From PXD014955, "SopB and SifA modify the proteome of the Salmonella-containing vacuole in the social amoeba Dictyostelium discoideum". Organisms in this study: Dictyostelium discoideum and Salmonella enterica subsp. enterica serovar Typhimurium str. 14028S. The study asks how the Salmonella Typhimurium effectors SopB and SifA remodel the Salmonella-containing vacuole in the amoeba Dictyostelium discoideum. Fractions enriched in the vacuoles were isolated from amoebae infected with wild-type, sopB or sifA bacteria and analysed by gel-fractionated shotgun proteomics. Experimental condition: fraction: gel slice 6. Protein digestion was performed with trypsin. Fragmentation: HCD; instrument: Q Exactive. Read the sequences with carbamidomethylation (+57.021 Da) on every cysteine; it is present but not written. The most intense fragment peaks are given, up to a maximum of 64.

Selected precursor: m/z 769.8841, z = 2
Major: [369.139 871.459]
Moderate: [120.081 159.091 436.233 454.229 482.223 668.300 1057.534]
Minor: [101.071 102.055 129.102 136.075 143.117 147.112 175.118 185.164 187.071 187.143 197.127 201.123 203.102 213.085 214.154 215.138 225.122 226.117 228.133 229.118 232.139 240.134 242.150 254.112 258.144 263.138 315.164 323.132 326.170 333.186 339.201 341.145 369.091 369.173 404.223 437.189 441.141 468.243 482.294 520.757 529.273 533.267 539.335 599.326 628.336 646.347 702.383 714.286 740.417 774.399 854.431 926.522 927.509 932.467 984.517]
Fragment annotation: y1 at 175.118; y2 at 232.139; y3 at 333.186; y4 at 404.223; y5 at 533.267; y6 at 646.347; y8 at 871.459; y8(2+) at 436.233; y9 at 1057.534; y9(2+) at 529.273; b3 at 254.112; b4 at 369.139; b5 at 482.223; b6 at 668.300; y6-18 at 628.336; y8-17 at 854.431; y9-17(2+) at 520.757; a3 at 226.117; a4 at 341.145; a5 at 454.229; internal AD at 187.071; internal DL-28 at 201.123; internal QL-28 at 214.154; internal DL at 229.118; internal QL at 242.150; internal PQL at 339.201; internal PQLE at 468.243; imm. Q at 101.071; imm. E at 102.055; imm. W at 159.091
Best candidate: [Gln->pyro-Glu]-QAADLWPQLEATGR
Confidence: 99%
Molecular formula: C68H103N19O22
Monoisotopic mass: 1537.7525 Da
Precursor mass error: +0.7 ppm
Intensity explained: 75%
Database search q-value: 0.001
Source protein: Asl1-like glycosyl hydrolase catalytic domain-containing protein (DDB_G0281609, Q54TQ9)
Taxon: Dictyostelium discoideum
Stretches of unproven order: Q1-A3, P7-Q8